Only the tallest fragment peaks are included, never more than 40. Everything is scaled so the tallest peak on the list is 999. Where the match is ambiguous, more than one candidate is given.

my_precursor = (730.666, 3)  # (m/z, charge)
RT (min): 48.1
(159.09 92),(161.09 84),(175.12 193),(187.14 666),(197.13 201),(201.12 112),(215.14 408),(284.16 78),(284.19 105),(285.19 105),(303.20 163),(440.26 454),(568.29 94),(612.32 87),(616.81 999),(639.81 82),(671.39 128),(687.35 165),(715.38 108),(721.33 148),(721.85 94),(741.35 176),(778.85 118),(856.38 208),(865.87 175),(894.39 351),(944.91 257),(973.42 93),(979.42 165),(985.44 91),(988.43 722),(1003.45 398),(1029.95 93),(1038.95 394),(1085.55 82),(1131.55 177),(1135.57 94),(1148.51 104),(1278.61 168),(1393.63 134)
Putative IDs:
  ITSTGC(pam)YDFKFDEGDHGVK (probable)
PTMs: propionamide on C6
Elemental formula: C96H140N24O33S
Explained intensity: 67%
Bond coverage: 15 of 18
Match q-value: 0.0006
Species: Ectocarpus siliculosus
Measured neutral mass: 2188.976 Da
Order not fixed by the main ion series: G14-D15, G17-K19
Marked peaks:
(159.09 92) <none>,(161.09 84) <none>,(175.12 193) <none>,(187.14 666) <a2>,(197.13 201) <b2-H2O>,(201.12 112) <none>,(215.14 408) <b2>,(284.16 78) <b3-H2O>,(284.19 105) <none>,(285.19 105) <none>,(303.20 163) <y3>,(440.26 454) <y4>,(568.29 94) <none>,(612.32 87) <y6>,(616.81 999) <none>,(639.81 82) <y11++>,(671.39 128) <none>,(687.35 165) <none>,(715.38 108) <none>,(721.33 148) <none>,(721.85 94) <none>,(741.35 176) <y7>,(778.85 118) <y13++>,(856.38 208) <y8>,(865.87 175) <y14++>,(894.39 351) <y15++>,(944.91 257) <y16++>,(973.42 93) <none>,(979.42 165) <y17-H2O++>,(985.44 91) <y9-H2O>,(988.43 722) <y17++>,(1003.45 398) <y9>,(1029.95 93) <y18-H2O++>,(1038.95 394) <y18++>,(1085.55 82) <none>,(1131.55 177) <y10>,(1135.57 94) <none>,(1148.51 104) <none>,(1278.61 168) <y11>,(1393.63 134) <y12>

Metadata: The sample was sourced from Ectocarpus siliculosus. Sample conditions: strain: Ec32; material: histones from isolated nuclei; extract: acid-extracted histones, SDS-PAGE gel band, protease digest. Digestion of the proteins employed trypsin. Acquisition details: instrument Q Exactive HF-X, fragmentation HCD.